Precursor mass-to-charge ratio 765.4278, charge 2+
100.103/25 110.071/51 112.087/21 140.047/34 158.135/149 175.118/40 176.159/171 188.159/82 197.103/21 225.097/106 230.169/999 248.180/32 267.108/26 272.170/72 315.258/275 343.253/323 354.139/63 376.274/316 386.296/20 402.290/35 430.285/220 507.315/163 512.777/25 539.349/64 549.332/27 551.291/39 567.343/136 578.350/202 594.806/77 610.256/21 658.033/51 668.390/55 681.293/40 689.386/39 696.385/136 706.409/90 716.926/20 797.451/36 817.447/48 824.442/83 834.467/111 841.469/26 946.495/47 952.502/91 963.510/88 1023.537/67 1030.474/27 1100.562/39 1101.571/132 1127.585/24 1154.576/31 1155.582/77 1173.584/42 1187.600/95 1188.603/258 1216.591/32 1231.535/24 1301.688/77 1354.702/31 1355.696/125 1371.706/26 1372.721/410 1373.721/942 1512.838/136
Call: (+229.16)-ISHEQQAMK(+229.16)
Est. probability: 99%
Elemental formula: C60[13C]8H114N16[15N]2O19S; Error: -1.8 ppm; Explained intensity: 52%; Backbone bonds with an ion: 8 of 8; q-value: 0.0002; From protein: AAA+ ATPase domain-containing protein (NEMVEDRAFT_v1g244951, A7SFP4); Stretches of unproven order: none
Marked peaks: tag ion 230.17, b1 343.25, y1 376.27, a1 315.26, b2 430.29, y3 578.35, y2 507.32, b3 567.34, b4 696.39, y5 834.47, y8 1187.60, b6 952.50, y4 706.41, y6 963.51, b5 824.44, b7 1023.54, a3 539.35, internal SHE 354.14, a4 668.39, imm(H) 110.07, y5-NH3 817.45, y4-NH3 689.39, y7 1100.56, a2 402.29, b8 1154.58, b3-H2O 549.33

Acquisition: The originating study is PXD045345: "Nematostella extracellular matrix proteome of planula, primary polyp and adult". The analysed material came from Nematostella vectensis. Sample details: material: decellularized mesoglea (extracellular matrix). Cleavage enzyme: trypsin. The mass spectrometer was Q Exactive.